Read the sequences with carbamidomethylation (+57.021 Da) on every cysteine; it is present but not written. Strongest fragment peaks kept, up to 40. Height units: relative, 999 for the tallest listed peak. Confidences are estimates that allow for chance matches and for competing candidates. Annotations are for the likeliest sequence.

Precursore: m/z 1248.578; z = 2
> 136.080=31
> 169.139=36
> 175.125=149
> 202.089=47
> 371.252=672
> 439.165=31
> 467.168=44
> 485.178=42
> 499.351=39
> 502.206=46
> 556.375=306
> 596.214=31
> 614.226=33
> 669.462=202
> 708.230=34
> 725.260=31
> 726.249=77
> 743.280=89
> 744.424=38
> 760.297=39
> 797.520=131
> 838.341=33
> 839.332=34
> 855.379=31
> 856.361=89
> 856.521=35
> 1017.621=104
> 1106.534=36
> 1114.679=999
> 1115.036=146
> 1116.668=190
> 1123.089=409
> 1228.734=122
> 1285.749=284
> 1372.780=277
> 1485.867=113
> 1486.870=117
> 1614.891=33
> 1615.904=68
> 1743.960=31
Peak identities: [(1614.891, "y15"), (1115.036, "y21-17^2")]
Sequences that fit:
1) SYNSGN(deam)EEELSGNPGYQLGKPVR - 0.15
2) SYN(deam)SGNEEELSGNPGYQLGKPVR - 0.15
3) SYNSGNEEELSGNPGYQ(deam)LGKPVR - 0.10
4) SYNSGNEEELSGNPGYQLGKPVR isolated at M+1 - 0.10
Observed mass: 2495.141 Da

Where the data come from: Sample source (organism): Homo sapiens. Peptides were fragmented with HCD.